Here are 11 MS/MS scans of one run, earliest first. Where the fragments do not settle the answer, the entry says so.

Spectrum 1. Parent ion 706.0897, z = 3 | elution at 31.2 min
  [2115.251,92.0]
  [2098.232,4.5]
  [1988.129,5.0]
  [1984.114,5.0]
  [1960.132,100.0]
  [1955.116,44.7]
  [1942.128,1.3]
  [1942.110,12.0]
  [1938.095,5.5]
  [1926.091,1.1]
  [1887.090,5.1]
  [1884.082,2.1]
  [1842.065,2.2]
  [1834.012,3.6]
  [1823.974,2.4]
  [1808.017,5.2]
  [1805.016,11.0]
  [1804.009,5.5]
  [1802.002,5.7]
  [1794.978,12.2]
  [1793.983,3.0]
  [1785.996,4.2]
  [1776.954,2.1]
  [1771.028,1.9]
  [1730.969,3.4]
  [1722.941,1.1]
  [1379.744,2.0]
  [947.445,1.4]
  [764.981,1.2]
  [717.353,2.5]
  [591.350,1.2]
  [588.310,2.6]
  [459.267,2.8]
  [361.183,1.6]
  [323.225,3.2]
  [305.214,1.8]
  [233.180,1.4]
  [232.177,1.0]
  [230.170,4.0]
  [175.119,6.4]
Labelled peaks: 175.119 y(1), 305.214 intact tag, 459.267 y(4), 588.310 y(5), 717.353 y(6), 764.981 b(5)²⁺, 947.445 y(8), 1379.744 y(9), 1942.128 b(9)
Ranking: {"[TMTpro]-K[TMTpro]K[TMTpro]TEEENAVR": "good"}
Modifications: a TMTpro tag on the N-terminus, a TMTpro tag on K1 and a TMTpro tag on K2 | Molecular formula: C73[13C]21H161N19[15N]6O28 | Share of listed intensity explained: 6% | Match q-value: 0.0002 | Precursor neutral mass: 2115.247 Da

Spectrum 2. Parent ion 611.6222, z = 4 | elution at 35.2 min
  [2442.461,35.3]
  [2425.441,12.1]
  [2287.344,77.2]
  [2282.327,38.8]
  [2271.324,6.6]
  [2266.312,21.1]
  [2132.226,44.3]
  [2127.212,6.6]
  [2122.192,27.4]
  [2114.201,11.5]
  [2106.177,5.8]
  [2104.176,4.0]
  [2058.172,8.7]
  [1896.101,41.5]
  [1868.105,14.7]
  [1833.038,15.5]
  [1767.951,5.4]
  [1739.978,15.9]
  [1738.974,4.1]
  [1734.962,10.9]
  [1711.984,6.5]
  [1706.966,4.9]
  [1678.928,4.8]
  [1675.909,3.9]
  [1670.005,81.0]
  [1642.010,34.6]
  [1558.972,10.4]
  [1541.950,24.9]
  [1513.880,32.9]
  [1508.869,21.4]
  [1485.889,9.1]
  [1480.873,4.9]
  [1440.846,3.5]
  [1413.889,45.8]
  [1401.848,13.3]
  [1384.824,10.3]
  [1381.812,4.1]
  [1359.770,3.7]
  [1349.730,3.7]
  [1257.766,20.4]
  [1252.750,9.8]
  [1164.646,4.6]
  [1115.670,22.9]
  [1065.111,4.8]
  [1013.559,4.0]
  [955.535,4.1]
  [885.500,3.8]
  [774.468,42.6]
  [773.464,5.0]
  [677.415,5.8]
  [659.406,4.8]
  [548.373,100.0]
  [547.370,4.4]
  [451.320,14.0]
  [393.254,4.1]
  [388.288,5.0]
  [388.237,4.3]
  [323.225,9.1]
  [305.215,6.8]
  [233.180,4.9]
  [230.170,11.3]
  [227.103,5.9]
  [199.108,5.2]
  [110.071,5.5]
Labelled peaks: 305.215 intact tag, 451.320 y(1), 548.373 y(2), 659.406 y(3)-H2O, 677.415 y(3), 774.468 y(4), 885.500 y(5)-NH3, 1013.559 y(6)-NH3, 1413.889 b(4), 1541.950 b(5), 1642.010 a(6), 1670.005 b(6), 1706.966 y(9), 1868.105 a(8), 1896.101 b(8)
Ranking: {"[TMTpro]-K[TMTpro]K[TMTpro]EDQQPEPK[TMTpro]": "firm"}
Modifications: a TMTpro tag on the N-terminus, a TMTpro tag on K1, a TMTpro tag on K2 and a TMTpro tag on K10 | Molecular formula: C84[13C]28H187N19[15N]8O31 | Share of listed intensity explained: 41% | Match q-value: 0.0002 | Precursor neutral mass: 2442.460 Da

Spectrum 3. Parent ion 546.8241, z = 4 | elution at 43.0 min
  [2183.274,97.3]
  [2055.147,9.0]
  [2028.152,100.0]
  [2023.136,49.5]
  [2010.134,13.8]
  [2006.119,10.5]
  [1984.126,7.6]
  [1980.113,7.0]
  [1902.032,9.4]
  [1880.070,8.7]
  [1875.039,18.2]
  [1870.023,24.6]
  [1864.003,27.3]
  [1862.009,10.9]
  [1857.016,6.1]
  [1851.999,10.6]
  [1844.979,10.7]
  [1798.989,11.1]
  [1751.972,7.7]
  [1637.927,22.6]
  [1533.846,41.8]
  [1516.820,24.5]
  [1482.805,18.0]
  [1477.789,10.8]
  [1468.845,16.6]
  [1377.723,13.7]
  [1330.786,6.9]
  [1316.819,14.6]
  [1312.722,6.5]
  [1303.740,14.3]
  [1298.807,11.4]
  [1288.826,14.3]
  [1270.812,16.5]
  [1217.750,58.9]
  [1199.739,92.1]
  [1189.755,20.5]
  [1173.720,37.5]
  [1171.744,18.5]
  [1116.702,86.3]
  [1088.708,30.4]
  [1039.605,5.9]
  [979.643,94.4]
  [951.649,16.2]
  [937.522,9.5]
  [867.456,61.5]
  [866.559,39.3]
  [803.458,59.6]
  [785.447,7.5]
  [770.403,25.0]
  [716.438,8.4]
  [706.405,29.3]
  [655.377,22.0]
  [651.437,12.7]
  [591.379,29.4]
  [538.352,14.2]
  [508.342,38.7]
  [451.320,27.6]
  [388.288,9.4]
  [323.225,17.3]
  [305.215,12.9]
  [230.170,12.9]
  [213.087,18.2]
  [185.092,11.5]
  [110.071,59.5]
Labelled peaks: 110.071 immonium H, 305.215 intact tag, 451.320 y(1), 508.342 y(2), 591.379 y(3)-CH4SO, 655.377 y(3), 706.405 y(4)-CH4SO, 770.403 y(4), 803.458 y(5)-CH4SO, 866.559 b(2), 867.456 y(5), 951.649 a(3), 979.643 b(3), 1088.708 a(4), 1116.702 b(4), 1189.755 a(5), 1199.739 b(5)-H2O, 1217.750 b(5), 1288.826 a(6), 1298.807 b(6)-H2O, 1316.819 b(6), 2183.274 p
Ranking: {"[TMTpro]-K[TMTpro]EIHTVPDM[Oxidation]GK[TMTpro] isolated at M+1": "good"}
Modifications: a TMTpro tag on the N-terminus, a TMTpro tag on K1, oxidation on M9 and a TMTpro tag on K11 | Molecular formula: C78[13C]21H166N18[15N]6O27S | Share of listed intensity explained: 57% | Precursor neutral mass: 2183.267 Da (M+1 peak)

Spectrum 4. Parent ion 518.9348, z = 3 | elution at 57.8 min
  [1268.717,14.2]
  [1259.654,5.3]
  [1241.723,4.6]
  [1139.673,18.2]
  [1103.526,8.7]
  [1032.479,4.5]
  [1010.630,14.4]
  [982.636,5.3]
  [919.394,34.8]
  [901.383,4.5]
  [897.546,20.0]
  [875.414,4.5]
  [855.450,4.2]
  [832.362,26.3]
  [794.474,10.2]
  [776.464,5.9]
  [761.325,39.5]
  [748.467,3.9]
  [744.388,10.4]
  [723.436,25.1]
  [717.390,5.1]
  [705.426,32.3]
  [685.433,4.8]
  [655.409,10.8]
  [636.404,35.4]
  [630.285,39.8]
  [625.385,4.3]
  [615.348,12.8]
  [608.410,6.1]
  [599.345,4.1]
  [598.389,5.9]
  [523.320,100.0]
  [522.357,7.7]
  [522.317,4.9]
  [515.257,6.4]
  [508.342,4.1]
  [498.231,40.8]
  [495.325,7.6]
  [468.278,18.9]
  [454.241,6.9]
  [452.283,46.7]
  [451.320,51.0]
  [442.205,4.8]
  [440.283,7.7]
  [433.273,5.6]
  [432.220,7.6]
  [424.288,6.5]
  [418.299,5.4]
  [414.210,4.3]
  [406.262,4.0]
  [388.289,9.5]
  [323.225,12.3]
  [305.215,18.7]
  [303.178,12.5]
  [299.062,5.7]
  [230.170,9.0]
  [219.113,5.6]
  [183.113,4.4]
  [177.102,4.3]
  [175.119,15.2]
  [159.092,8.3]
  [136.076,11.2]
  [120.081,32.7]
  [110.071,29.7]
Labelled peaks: 120.081 immonium F, 175.119 y(1), 305.215 intact tag, 418.299 b(1), 608.410 a(3), 636.404 b(3), 705.426 b(4)-H2O, 723.436 b(4), 761.325 y(6), 776.464 b(5)-H2O, 794.474 b(5), 832.362 y(7), 901.383 y(8)-H2O, 919.394 y(8)
Ranking: {"[TMTpro]-LAFSAVC[Carbamidomethyl]PDDR": "firm"}
Modifications: a TMTpro tag on the N-terminus and carbamidomethylation on C7 | Molecular formula: C61[13C]7H108N16[15N]2O21S | Share of listed intensity explained: 31% | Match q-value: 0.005 | Precursor neutral mass: 1553.783 Da

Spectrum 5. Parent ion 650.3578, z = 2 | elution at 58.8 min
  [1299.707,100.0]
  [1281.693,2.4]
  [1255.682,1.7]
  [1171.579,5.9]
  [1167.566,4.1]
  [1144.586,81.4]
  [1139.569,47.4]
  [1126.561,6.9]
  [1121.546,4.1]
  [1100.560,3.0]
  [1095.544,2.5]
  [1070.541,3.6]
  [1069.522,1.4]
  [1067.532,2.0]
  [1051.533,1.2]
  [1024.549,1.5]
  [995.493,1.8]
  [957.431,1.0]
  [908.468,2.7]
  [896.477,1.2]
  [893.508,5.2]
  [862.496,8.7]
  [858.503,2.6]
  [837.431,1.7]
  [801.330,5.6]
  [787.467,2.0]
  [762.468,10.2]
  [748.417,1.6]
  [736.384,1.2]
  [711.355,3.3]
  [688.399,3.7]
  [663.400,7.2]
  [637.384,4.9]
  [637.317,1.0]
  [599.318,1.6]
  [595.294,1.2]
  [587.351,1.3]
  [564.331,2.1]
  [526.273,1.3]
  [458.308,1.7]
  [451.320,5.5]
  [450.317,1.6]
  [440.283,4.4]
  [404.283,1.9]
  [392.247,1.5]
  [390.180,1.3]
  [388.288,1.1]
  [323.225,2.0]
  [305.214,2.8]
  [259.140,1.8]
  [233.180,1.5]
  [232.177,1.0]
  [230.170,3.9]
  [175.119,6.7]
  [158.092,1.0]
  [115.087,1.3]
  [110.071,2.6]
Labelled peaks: 158.092 y(1)-NH3, 175.119 y(1), 259.140 y(2)-NH3, 305.214 intact tag, 390.180 y(3)-NH3, 392.247 b(1), 564.331 b(3), 637.317 y(5), 663.400 b(4), 736.384 y(6), 762.468 b(5), 837.431 y(7), 893.508 b(6), 908.468 y(8), 1024.549 b(7), 1299.707 p
Ranking: {"[TMTpro]-SATVVMMTR": "good"}
Modifications: a TMTpro tag on the N-terminus | Molecular formula: C48[13C]7H99N13[15N]2O16S2 | Share of listed intensity explained: 38% | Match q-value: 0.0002 | Precursor neutral mass: 1298.701 Da

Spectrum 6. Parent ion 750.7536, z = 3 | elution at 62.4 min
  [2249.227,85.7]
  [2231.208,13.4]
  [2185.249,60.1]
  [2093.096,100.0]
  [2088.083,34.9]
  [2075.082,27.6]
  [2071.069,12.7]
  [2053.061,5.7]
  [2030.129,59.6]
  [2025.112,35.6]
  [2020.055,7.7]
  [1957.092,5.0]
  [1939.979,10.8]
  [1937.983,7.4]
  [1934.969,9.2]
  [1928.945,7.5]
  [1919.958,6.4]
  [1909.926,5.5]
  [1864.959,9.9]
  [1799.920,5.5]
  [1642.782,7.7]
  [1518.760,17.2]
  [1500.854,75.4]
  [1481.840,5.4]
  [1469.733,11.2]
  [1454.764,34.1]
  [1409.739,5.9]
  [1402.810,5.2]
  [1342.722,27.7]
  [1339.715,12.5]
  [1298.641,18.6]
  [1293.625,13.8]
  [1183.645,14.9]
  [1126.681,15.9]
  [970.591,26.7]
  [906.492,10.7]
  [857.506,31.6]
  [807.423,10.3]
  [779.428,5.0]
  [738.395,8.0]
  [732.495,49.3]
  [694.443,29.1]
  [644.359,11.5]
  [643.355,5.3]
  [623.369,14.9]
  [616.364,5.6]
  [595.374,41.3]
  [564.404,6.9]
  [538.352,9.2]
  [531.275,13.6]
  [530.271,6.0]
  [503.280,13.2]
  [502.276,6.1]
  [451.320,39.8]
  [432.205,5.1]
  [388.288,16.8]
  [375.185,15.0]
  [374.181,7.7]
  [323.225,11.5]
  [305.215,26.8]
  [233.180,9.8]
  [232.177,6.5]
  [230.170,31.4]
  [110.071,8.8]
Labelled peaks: 305.215 intact tag, 451.320 y(1), 564.404 y(2), 732.495 y(4), 1454.764 b(7)-CH4SO, 1518.760 b(7), 1799.920 b(10)
Ranking: {"[TMTpro]-MM[Oxidation]VC[Carbamidomethyl]EK[TMTpro]DPALK[TMTpro]": "tentative", "[TMTpro]-M[Oxidation]MVC[Carbamidomethyl]EK[TMTpro]DPALK[TMTpro]": "tentative"}
These differ only in where the modification sits.
Precursor neutral mass: 2249.239 Da

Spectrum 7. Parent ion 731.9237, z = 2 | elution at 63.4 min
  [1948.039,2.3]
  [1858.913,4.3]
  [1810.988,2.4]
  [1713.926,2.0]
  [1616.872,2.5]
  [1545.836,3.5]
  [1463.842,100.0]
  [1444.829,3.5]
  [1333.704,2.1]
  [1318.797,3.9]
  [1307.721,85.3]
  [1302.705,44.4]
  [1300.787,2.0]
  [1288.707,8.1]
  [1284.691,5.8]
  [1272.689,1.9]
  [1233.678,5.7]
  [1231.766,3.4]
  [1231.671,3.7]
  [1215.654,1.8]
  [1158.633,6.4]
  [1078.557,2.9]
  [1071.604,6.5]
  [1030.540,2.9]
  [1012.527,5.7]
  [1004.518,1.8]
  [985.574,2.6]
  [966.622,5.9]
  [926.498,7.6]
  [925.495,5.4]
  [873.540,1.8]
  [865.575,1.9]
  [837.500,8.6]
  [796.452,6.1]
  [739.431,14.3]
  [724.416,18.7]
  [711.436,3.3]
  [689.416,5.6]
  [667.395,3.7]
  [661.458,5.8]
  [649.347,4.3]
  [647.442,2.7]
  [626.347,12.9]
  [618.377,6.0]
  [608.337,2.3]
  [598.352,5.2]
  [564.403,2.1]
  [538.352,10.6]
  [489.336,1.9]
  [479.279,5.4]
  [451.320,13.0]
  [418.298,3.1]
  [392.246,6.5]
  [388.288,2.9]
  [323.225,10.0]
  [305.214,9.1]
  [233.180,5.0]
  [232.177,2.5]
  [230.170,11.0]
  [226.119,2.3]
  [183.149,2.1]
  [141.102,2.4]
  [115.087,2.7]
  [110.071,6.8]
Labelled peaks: 305.214 intact tag, 392.246 b(1), 451.320 y(1), 479.279 b(2), 538.352 y(2), 598.352 a(3), 608.337 b(3)-H2O, 626.347 b(3), 667.395 y(3), 711.436 a(4), 724.416 y(4), 739.431 b(4), 796.452 b(5), 837.500 y(5), 925.495 b(6), 1012.527 b(7), 1071.604 y(7)
Ranking: {"[TMTpro]-SSFLGESK[TMTpro]": "firm"}
Modifications: a TMTpro tag on the N-terminus and a TMTpro tag on K8 | Molecular formula: C53[13C]14H109N11[15N]4O20 | Share of listed intensity explained: 25% | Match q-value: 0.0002 | Precursor neutral mass: 1461.833 Da

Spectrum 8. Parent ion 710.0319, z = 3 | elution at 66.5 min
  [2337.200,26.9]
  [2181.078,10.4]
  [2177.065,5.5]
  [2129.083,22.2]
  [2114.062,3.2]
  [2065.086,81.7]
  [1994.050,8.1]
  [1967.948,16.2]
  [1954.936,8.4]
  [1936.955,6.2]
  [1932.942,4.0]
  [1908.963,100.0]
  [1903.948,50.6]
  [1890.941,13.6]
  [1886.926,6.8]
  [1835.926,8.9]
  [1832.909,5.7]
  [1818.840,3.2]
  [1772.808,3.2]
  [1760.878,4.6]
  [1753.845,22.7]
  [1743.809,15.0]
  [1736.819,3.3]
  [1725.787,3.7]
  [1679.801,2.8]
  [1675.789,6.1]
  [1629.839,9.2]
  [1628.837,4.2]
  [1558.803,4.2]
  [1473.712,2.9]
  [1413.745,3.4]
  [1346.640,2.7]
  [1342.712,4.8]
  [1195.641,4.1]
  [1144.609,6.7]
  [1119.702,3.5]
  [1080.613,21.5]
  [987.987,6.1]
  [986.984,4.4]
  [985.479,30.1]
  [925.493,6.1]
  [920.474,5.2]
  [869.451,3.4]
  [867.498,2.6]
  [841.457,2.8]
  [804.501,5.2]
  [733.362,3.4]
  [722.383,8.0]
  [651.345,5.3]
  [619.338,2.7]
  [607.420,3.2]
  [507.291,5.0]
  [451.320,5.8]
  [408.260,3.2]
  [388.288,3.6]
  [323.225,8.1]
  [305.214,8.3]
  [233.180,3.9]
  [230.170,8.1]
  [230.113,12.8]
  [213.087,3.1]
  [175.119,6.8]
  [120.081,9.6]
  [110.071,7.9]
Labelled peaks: 120.081 immonium F, 175.119 y(1), 305.214 intact tag, 408.260 a(1), 507.291 b(2), 607.420 y(2), 651.345 b(4), 722.383 b(5), 804.501 y(4)-CH4SO, 841.457 a(6), 869.451 b(6), 1080.613 y(6)-CH4SO, 1144.609 y(6), 1195.641 y(7)-CH4SO, 1342.712 y(8)-CH4SO, 1413.745 y(9)-CH4SO, 1628.837 y(12)-CH4SO, 1936.955 b(12)-NH3
Ranking: {"[TMTpro]-MAGSAFDFENM[Oxidation]K[TMTpro]R": "good"}
Modifications: a TMTpro tag on the N-terminus, oxidation on M11 and a TMTpro tag on K12 | Molecular formula: C80[13C]14H148N20[15N]4O27S2 | Share of listed intensity explained: 16% | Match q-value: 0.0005 | Precursor neutral mass: 2127.074 Da

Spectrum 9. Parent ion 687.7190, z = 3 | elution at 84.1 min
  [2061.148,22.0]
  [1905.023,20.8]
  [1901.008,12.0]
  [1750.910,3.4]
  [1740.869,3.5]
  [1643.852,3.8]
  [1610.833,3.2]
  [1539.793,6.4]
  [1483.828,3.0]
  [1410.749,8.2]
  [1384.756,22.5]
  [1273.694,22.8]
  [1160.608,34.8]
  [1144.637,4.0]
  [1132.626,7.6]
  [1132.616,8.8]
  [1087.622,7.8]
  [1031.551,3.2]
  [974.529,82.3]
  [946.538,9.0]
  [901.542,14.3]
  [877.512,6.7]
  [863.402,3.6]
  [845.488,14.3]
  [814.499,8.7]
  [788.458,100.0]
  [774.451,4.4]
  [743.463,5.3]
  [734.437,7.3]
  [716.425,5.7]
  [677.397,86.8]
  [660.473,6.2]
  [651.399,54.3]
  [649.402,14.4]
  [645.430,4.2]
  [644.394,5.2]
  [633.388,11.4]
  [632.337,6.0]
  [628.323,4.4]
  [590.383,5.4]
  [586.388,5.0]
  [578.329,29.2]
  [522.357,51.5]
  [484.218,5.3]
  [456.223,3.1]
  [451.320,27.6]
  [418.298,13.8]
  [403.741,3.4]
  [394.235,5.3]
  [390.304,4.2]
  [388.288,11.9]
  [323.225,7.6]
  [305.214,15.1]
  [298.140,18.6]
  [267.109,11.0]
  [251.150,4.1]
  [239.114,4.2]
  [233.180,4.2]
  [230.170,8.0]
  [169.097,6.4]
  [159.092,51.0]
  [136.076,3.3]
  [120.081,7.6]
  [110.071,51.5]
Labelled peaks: 110.071 immonium H, 159.092 immonium W, 169.097 int(PA), 239.114 int(HE-CO), 251.150 int(IH), 267.109 int(HE), 298.140 int(PAE), 305.214 intact tag, 390.304 a(1), 418.298 b(1), 451.320 y(1), 484.218 int(PAEW), 522.357 y(2), 578.329 b(2), 633.388 y(3)-H2O, 649.402 a(3), 651.399 y(3), 677.397 b(3), 774.451 b(4), 788.458 y(4), 845.488 b(5), 901.542 y(5), 946.538 a(6), 974.529 b(6), 1087.622 y(6), 1132.616 a(7), 1160.608 b(7), 1273.694 b(8), 1384.756 y(9), 1410.749 b(9), 1483.828 y(10), 1539.793 b(10), 1610.833 b(11), 1643.852 y(11), 2061.148 p
Ranking: {"[TMTpro]-LC[Carbamidomethyl]VPAEWIHEAK[TMTpro]": "firm"}
Modifications: a TMTpro tag on the N-terminus, carbamidomethylation on C2 and a TMTpro tag on K12 | Molecular formula: C82[13C]14H151N19[15N]4O24S | Share of listed intensity explained: 82% | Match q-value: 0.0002 | Precursor neutral mass: 2060.135 Da

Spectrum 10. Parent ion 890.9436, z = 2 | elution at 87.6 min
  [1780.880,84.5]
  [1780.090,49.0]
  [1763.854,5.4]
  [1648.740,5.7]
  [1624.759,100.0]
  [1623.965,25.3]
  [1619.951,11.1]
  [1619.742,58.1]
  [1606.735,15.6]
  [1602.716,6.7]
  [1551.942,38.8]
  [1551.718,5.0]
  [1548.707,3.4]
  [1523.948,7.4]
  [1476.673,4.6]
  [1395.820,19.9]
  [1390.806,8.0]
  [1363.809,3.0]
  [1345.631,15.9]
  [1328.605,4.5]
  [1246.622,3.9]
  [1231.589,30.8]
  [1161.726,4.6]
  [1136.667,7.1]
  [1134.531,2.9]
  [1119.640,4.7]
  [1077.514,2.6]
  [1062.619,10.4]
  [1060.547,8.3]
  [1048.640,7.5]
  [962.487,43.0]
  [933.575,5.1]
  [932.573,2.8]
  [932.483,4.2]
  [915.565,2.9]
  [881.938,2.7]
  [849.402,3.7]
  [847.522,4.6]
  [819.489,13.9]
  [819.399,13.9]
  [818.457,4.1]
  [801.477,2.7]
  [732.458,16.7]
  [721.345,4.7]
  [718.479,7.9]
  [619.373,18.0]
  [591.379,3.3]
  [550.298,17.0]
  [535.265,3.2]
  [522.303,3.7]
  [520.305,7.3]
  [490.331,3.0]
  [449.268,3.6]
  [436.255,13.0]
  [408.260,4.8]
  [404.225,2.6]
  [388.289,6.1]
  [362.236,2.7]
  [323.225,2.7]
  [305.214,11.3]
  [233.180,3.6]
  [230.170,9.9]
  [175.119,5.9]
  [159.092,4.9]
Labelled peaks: 159.092 immonium W, 175.119 y(1), 305.214 intact tag, 404.225 y(4), 408.260 a(1), 436.255 b(1), 522.303 a(2), 535.265 y(5), 550.298 b(2), 721.345 y(6), 819.399 b(5), 849.402 y(7), 881.938 p-H2O²⁺, 932.483 b(6), 962.487 y(8), 1060.547 b(7), 1077.514 y(9), 1134.531 y(10), 1231.589 y(11), 1246.622 b(8), 1328.605 y(12)-NH3, 1345.631 y(12), 1780.880 p
Ranking: {"[TMTpro]-MNPGDLQWMTAGR": "firm"}
Modifications: a TMTpro tag on the N-terminus | Molecular formula: C70[13C]7H122N20[15N]2O22S2 | Share of listed intensity explained: 36% | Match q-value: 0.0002 | Precursor neutral mass: 1779.873 Da

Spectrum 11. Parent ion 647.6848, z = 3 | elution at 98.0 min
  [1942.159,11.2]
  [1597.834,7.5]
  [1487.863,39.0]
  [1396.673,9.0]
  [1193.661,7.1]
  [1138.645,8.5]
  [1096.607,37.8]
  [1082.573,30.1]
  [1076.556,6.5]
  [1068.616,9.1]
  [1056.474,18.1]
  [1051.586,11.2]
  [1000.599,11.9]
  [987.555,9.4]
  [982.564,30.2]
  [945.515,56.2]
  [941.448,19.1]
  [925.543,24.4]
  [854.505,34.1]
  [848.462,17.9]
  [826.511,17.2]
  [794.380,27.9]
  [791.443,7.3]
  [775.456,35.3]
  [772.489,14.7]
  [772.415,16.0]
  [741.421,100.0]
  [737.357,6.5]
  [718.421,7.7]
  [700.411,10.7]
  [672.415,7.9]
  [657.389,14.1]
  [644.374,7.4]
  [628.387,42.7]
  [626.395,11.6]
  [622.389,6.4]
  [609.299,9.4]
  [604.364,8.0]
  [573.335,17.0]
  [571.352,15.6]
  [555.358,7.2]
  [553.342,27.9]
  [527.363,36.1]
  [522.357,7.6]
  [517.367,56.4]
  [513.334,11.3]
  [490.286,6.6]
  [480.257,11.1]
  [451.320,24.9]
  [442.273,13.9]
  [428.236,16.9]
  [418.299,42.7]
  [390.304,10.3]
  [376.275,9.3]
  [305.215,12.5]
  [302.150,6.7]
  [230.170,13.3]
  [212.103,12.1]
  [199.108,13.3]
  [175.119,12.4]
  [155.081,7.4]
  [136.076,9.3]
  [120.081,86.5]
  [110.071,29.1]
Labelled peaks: 120.081 immonium F, 175.119 y(1), 305.215 intact tag, 390.304 a(1), 418.299 b(1), 480.257 y(4), 517.367 b(2), 609.299 y(5), 737.357 y(6), 772.489 b(5), 794.380 y(7), 941.448 y(8), 1000.599 b(7), 1056.474 y(9)
Ranking: {"[TMTpro]-LVPTGLDFGQEGFTR": "firm"}
Modifications: a TMTpro tag on the N-terminus | Molecular formula: C82[13C]7H138N20[15N]2O26 | Share of listed intensity explained: 27% | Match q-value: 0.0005 | Precursor neutral mass: 1940.033 Da

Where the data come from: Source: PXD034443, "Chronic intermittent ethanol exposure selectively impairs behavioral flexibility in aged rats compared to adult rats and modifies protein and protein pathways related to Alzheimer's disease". The specimen is from Rattus norvegicus. Experimental condition: material: hippocampus; time: young adult (8 weeks old at start); tmt mix: ethanol gavage and water gavage rats; fraction: 8. The peptides result from digestion with trypsin. Data acquired on Q Exactive HF.